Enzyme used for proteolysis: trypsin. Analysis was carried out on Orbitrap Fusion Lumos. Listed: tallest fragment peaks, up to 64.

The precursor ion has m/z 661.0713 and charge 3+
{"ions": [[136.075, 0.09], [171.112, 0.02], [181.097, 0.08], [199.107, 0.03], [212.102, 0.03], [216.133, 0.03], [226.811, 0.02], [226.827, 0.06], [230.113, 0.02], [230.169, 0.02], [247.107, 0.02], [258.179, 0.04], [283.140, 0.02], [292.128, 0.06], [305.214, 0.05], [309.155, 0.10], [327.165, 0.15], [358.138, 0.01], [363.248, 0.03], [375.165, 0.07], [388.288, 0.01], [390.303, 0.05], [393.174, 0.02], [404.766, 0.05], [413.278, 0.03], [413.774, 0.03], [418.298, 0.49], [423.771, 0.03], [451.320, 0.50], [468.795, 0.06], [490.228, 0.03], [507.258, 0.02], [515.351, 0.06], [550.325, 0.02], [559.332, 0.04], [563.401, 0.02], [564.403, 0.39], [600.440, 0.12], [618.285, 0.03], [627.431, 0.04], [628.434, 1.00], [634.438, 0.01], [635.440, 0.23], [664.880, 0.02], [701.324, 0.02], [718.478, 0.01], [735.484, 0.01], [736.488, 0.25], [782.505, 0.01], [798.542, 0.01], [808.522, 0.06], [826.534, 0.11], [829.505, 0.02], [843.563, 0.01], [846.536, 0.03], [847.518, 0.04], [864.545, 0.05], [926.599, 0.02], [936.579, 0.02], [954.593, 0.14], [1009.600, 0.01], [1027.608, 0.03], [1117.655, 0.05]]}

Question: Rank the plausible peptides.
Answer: [TMTpro]-LPLPTQYQTAIK[TMTpro]
Confidence: 99%

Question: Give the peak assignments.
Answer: 136.075: imm Y; 171.112: int(PT-CO); 181.097: int(PT-H2O); 199.107: int(PT); 212.102: int(TQ-H2O); 230.113: int(TQ); 292.128: int(QY); 305.214: tag ion; 309.155: int(PTQ-H2O); 327.165: int(PTQ); 375.165: int(TQY-H2O); 390.303: a(1); 393.174: int(TQY); 418.298: b(1); 423.771: y(5)-H2O^2; 451.320: y(1); 490.228: int(PTQY); 515.351: b(2); 564.403: y(2); 600.440: a(3); 618.285: int(PTQYQ); 628.434: b(3); 635.440: y(3); 718.478: y(4)-H2O; 736.488: y(4); 798.542: a(5); 808.522: b(5)-H2O; 826.534: b(5); 846.536: y(5)-H2O; 847.518: y(5)-NH3; 864.545: y(5); 926.599: a(6); 936.579: b(6)-H2O; 954.593: b(6); 1009.600: y(6)-H2O; 1027.608: y(6); 1117.655: b(7)

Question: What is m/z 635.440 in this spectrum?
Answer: m/z: 635.440 | Ion: y(3) | Description: the last 3 residues (AIK), charge 1+

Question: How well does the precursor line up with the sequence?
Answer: Error in ppm: +0.8 (calculated m/z 661.0708).

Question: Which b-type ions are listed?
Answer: b1, b2, b3, b5, b6 and b7.

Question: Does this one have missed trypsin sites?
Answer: No missed cleavages.